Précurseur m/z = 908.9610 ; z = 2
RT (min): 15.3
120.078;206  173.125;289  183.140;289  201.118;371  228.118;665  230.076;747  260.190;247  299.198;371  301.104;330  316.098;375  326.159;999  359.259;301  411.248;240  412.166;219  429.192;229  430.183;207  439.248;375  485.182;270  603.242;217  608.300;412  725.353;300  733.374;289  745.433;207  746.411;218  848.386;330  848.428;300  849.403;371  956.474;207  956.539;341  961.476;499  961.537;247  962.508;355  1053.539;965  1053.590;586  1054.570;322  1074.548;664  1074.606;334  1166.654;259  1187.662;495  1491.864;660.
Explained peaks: 359.259: y3 +VLK, 848.428: y7, 1074.606: y9 +LL, 1187.662: y10 +I, 725.353: b7-H2O, 173.125: a2
Call: SLNDAEILLDNMEVLK
How sure: fairly high, 90%
Mods: none
Calculated mass: 1815.9288 Da
Precursor error: -11.8 ppm
Share of listed intensity explained: 13%
Bond coverage: 4 of 15
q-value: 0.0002
Source protein: Glucose-6-phosphate isomerase (pgi, Q9ZK49)
Position in protein: 98-113
Organism: Helicobacter pylori
Measured neutral mass: 1815.907 Da
Stretches of unproven order: S1-E6, D10-E13, V14-K16

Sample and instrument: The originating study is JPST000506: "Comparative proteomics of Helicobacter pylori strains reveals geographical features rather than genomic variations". Experimental condition: organism: Helicobacter pylori. Enzymatic digestion was performed using trypsin.